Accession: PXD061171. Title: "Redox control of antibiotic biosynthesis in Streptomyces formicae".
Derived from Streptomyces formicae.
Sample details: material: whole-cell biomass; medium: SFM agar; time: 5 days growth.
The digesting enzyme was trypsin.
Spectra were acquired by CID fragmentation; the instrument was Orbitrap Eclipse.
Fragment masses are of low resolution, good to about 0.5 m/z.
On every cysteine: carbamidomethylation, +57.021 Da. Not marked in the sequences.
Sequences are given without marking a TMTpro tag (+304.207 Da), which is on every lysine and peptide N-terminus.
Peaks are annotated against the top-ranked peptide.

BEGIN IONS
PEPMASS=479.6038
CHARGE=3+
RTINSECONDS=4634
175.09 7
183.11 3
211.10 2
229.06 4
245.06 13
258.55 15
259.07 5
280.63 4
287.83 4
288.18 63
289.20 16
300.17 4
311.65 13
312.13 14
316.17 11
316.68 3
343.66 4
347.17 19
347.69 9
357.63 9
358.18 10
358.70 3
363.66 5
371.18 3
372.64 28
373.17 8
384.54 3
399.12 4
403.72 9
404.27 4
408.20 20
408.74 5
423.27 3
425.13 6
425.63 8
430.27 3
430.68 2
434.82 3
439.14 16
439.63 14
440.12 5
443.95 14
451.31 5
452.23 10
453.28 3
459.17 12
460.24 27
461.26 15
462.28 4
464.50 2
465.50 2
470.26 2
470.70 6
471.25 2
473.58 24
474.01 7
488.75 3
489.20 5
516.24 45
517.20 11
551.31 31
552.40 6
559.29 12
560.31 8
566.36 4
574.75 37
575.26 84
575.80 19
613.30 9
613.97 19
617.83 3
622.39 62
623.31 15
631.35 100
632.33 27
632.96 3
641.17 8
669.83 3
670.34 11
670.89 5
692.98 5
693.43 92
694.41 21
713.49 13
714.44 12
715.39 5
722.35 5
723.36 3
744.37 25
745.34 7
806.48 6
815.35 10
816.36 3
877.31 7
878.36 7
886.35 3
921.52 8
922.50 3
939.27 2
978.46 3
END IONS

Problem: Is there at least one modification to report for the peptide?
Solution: Nope.

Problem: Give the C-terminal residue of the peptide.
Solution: Arginine [R].

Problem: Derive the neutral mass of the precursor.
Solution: With 1.00728 as the proton mass, (m/z − 1.00728) × 3 = 1435.790 Da.

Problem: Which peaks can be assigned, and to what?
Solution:
175.09 y1
312.13 y2
459.17 y3
516.24 y4
631.35 y5
316.17 y5^2
744.37 y6
372.64 y6^2
815.35 y7
408.20 y7^2
443.95 y8^2
452.23 b1
551.31 b2
622.39 b3
693.43 b4
806.48 b5
403.72 b5^2
921.52 b6
978.46 b7
613.30 y5-H2O
473.58 precursor-H2O^3
453.28 b1+i
517.20 y4+i
552.40 b2+i
623.31 b3+i
632.33 y5+i
694.41 b4+i
745.34 y6+i
816.36 y7+i
922.50 b6+i

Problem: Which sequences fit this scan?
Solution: FVAALDGFHR, 0.99

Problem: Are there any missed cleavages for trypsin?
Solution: The peptide contains none.

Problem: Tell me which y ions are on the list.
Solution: y1, y2, y3, y4, y5, y6, y7 and y8.

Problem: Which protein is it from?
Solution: Ferritin-like domain-containing protein (KY5_5275, A0A291QFQ9), residues 131 to 140.

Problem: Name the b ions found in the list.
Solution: b1, b2, b3, b4, b5, b6 and b7.